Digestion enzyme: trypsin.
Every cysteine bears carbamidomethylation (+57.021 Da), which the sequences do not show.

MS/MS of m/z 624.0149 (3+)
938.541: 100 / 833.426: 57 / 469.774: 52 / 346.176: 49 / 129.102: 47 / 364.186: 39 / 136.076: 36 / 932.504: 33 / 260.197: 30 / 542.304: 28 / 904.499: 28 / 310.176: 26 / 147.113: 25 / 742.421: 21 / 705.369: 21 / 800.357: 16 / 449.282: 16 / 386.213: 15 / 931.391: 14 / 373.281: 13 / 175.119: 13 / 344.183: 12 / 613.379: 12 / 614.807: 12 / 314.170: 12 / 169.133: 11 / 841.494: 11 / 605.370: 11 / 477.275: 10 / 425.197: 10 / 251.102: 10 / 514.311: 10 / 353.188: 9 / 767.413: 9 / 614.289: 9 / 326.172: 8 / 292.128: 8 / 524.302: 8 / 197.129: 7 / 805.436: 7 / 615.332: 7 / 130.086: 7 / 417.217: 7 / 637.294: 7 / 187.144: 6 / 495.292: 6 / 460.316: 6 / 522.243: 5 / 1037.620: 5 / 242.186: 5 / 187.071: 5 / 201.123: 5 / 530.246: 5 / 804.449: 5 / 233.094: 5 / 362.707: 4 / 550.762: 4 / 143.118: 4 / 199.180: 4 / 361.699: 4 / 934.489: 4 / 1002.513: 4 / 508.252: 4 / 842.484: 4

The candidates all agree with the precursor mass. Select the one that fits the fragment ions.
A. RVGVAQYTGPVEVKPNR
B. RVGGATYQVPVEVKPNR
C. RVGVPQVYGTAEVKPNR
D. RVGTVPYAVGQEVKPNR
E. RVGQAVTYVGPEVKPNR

The answer is RVGGATYQVPVEVKPNR, option B.

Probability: 0.99
Peak identities: imm. Y at 136.076, int. VP-CO at 169.133, y1 at 175.119, int. VP at 197.129, int. YQ at 292.128, int. PVE at 326.172, b7-H2O²⁺ at 344.183, b7²⁺ at 353.188, y6-H2O²⁺ at 362.707, y3 at 386.213, b8²⁺ at 417.217, y8²⁺ at 469.774, y4 at 514.311, b6 at 542.304, y5 at 613.379, b7 at 705.369, y6 at 742.421, a8 at 805.436, b8 at 833.426, y7 at 841.494, a9 at 904.499, b9 at 932.504, y8 at 938.541, y9 at 1037.620